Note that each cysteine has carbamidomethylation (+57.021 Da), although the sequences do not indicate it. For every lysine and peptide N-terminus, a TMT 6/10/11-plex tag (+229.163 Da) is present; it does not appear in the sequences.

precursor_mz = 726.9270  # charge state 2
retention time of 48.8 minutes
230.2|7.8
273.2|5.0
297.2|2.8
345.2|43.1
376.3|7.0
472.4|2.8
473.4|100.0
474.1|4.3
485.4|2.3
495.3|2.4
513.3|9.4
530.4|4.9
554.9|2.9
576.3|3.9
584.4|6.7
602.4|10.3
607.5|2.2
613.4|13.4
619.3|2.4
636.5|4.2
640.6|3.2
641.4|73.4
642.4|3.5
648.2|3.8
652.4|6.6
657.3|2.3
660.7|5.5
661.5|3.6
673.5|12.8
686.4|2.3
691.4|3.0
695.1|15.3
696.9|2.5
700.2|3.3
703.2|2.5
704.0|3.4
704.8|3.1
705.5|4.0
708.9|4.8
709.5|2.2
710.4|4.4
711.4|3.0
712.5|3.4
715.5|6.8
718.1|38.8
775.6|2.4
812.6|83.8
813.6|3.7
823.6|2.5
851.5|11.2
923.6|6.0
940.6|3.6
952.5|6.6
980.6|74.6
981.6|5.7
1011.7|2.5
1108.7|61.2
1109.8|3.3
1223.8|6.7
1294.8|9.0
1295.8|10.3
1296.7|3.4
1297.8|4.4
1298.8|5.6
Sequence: DPAQPLEPK (confidence 0.99)
Formula: C60[13C]8H111N13[15N]2O19
Intensity explained: 76%
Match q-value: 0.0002
Species: Homo sapiens
Residues whose order the peaks leave open: none
Peak assignments: y2 (473.4) | y5 (812.6) | b7 (980.6) | b4 (641.4) | y8 (1108.7) | b1 (345.2) | parent-18^2 (718.1) | a4 (613.4) | b6 (851.5) | y3 (602.4) | b3 (513.3) | y1 (376.3) | y4 (715.5) | y3-18 (584.4) | y6-17 (923.6) | b7 M+1 (981.6) | y5 M+1 (813.6) | y6 (940.6) | b4 M+1 (642.4) | y8 M+1 (1109.8) | y8^2 (554.9) | y7 (1011.7) | a6 (823.6) | b3-18 (495.3) | a3 (485.4)

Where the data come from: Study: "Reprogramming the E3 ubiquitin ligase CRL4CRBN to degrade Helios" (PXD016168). The sample was obtained from Homo sapiens. The sample: run type: fraction series; strain: Jurkat; material: cells; health: T-cell acute lymphoblastic leukemia cell line; time: 4 hours; tmt channels: vehicle (DMSO) x3, ALV1 1 µM, ALV2 1 µM; fraction: 15. Digestion of the proteins employed trypsin. Which instrument and fragmentation? Orbitrap Fusion Lumos and CID. Expect fragment mass errors of up to 0.5 m/z.